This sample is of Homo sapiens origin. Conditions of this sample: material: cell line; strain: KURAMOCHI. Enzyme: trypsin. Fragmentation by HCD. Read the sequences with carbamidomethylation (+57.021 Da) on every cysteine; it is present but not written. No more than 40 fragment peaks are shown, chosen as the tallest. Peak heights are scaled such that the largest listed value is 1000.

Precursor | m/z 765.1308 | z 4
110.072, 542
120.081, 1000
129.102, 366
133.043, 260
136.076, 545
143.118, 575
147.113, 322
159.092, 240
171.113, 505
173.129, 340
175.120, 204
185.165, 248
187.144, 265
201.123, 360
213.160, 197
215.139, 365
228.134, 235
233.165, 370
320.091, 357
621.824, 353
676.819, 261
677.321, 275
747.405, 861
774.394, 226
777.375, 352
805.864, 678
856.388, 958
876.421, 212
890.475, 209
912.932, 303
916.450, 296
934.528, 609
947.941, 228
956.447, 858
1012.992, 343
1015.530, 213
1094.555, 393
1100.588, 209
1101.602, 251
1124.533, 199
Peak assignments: y1 at 147.113 | y9 at 1124.533 | y11 2+ at 676.819 | y14 2+ at 805.864 | y15 2+ at 856.388 | y16 2+ at 912.932 | y17 2+ at 956.447 | y18 2+ at 1012.992 | b2 at 171.113 | y1-H2O at 129.102 | y17-NH3 2+ at 947.941 | b10-H2O at 916.450 | b11-H2O at 1015.530 | a2 at 143.118 | internal IS-CO at 173.129 | internal VL-CO at 185.165 | internal LT-CO at 187.144 | internal IS at 201.123 | internal VL at 213.160 | internal LT at 215.139 | internal LN at 228.134 | imm. H at 110.072 | imm. F at 120.081 | imm. W at 159.092 | y11 2+ 13C at 677.321
Peptide call: AVLNFSASGSVISLTGSNPMHDASMWHLK (prob. 0.90)
Chemical formula: C134H209N37O41S2
Precursor mass error: +3.0 ppm
Intensity explained: 65%
Cleavages seen: 9 of 28
Protein: Threonine synthase-like 1 (THNSL1, Q8IYQ7)
Position in protein: 118-146